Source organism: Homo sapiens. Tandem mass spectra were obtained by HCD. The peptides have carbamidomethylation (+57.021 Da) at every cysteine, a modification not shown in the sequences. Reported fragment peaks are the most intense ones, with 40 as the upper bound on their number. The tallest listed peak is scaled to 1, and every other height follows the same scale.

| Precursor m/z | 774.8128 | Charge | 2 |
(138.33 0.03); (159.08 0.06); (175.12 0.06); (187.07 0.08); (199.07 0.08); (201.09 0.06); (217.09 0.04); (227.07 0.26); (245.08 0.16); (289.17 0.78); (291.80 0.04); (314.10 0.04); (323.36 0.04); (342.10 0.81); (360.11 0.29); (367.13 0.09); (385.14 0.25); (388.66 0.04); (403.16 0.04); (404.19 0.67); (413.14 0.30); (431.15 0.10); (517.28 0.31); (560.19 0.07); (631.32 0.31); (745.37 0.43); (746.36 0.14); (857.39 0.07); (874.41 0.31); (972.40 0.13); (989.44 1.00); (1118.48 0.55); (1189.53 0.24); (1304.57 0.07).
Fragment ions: 175.12 [y1+], 289.17 [y2+], 404.19 [y3+], 517.28 [y4+], 631.32 [y5+], 745.37 [y6+], 874.41 [y7+], 989.44 [y8+], 1118.48 [y9+], 1189.53 [y10+], 1304.57 [y11+], 245.08 [b2+], 360.11 [b3+], 431.15 [b4+], 560.19 [b5+], 857.39 [y7-NH3+], 227.07 [b2-H2O+], 342.10 [b3-H2O+], 413.14 [b4-H2O+], 217.09 [a2+], 159.08 [DA-CO internal], 187.07 [DA internal], 201.09 [AE internal]
Suggested sequence: EDDAEDENNIDNR
Confidence: firm, 99%
Calculated mass: 1547.5972 Da
Matched intensity: 88%
Backbone bonds with an ion: 11 of 12
From protein: EKC/KEOPS complex subunit GON7 (GON7, Q9BXV9)
Residues: 73-85
Taxon: Homo sapiens
Measured neutral mass: 1547.611 Da
Residues whose order the peaks leave open: E1-D2